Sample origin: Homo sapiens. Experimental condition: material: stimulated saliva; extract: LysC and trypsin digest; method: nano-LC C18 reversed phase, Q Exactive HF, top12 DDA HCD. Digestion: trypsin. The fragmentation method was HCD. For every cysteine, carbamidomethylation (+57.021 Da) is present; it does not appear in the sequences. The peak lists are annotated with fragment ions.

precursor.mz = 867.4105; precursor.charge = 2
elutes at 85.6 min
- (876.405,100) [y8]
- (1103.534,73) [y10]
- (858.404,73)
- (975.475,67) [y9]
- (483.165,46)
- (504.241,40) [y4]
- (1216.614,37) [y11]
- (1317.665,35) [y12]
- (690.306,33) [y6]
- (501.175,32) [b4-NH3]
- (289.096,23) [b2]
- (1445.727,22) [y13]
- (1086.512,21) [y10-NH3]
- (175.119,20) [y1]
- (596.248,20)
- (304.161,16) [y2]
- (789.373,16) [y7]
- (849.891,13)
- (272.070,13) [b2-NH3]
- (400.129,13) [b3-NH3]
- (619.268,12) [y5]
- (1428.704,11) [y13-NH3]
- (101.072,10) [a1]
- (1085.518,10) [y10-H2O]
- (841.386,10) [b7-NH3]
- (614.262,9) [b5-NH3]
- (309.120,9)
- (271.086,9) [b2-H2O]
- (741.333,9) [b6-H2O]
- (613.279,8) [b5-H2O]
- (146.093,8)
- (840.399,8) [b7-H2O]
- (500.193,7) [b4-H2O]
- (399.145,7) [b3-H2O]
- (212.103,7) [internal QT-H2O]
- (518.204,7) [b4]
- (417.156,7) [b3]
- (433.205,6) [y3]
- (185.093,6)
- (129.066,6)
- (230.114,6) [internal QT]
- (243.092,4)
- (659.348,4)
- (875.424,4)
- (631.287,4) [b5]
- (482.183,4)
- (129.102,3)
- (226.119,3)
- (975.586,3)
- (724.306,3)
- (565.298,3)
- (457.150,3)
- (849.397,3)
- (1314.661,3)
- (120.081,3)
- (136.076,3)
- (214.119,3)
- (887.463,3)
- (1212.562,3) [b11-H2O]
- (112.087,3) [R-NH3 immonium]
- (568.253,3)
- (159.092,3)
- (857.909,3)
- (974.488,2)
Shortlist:
1) QCQTLQVSVADAEQ(+0.98)R	high
Chemical formula: C69H116N22O28S
Precursor error: +0.8 ppm
Source protein: Keratin, type II cytoskeletal 4 (KRT4, P19013)
Taxon: Homo sapiens
Order not fixed by the main ion series: Q1-C2